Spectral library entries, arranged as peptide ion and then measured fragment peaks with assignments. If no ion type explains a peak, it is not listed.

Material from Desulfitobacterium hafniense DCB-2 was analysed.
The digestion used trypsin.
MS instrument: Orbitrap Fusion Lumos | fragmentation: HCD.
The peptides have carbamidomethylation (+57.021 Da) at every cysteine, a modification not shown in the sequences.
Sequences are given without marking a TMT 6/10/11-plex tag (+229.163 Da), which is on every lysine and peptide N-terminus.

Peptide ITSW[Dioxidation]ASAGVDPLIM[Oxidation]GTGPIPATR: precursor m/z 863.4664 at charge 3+
175.1204	0.22 "y1"
183.1507	0.49 "internal PL-CO"
211.1458	0.44 "internal PL"
230.1720	0.40 "tag ion"
259.1420	0.11 "y2-NH3"
315.2622	0.17 "a1"
326.1739	0.15 "internal DPL"
343.2573	0.28 "b1"
427.2332	0.33 "y4-NH3"
444.2604	0.98 "y4"
444.3059	0.23 "b2"
531.3383	0.16 "b3"
654.3984	0.29 "y6"
711.4203	0.51 "y7"
721.4134	0.15 "a4"
749.4092	0.57 "b4"
792.4509	0.15 "a5"
812.4692	0.16 "y8"
820.4468	0.60 "b5"
869.4904	0.76 "y9"
889.4686	0.29 "b6-H2O"
907.4794	0.59 "b6"
950.5217	0.12 "a7"
952.5281	0.80 "y10-CH4SO"
978.5161	0.39 "b7"
1016.5251	0.19 "y10"
1035.5385	1.00 "b8"
1065.6121	0.33 "y11-CH4SO"
1106.6107	0.12 "a9"
1129.6097	0.12 "y11"
1134.6073	0.41 "b9"
1249.6349	0.88 "b10"
1275.7507	0.44 "y13-CH4SO"
Estimated confidence: 90%

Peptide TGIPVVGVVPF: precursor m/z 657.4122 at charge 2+
120.0819	0.02 "immonium F"
157.0985	0.02 "internal VG"
166.0872	0.02 "y1"
169.1350	0.06 "internal PV-CO"
197.1302	0.05 "internal PV"
230.1722	0.06 "tag ion"
256.1679	0.02 "internal VVG"
263.1412	0.86 "y2"
296.1996	0.02 "internal PVV"
331.2207	0.06 "b1"
353.2212	0.06 "internal PVVG"
360.2465	0.02 "a2"
362.2103	0.02 "y3"
388.2429	0.22 "b2"
452.2905	0.02 "internal PVVGV"
473.3329	0.31 "a3"
501.3278	1.00 "b3"
598.3809	0.07 "b4"
669.4550	0.18 "a5"
697.4500	0.75 "b5"
768.5229	0.04 "a6"
796.5188	0.15 "b6"
825.5418	0.03 "a7"
853.5408	0.82 "b7"
924.6149	0.10 "a8"
952.6097	0.25 "b8"
1023.6823	0.03 "a9"
1051.6802	0.05 "b9"
Estimated confidence: 99%

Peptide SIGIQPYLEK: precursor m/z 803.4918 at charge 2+
230.1721	1.00 "tag ion"
233.1305	0.08 "internal PY-CO"
261.1257	0.08 "internal PY"
289.2099	0.14 "a1"
317.2052	0.42 "b1"
376.2794	0.63 "y1"
402.2954	0.16 "a2"
430.2906	0.21 "b2"
487.3125	0.70 "b3"
505.3232	0.20 "y2"
572.4024	0.27 "a4"
600.3975	0.40 "b4"
618.4083	0.19 "y3"
700.4620	0.14 "a5"
728.4572	0.51 "b5"
781.4730	0.11 "y4"
878.5264	0.77 "y5"
988.5751	0.16 "b7"
989.5611	0.15 "y6-NH3"
1006.5861	0.09 "y6"
1176.6934	0.10 "y8"
Estimated confidence: 99%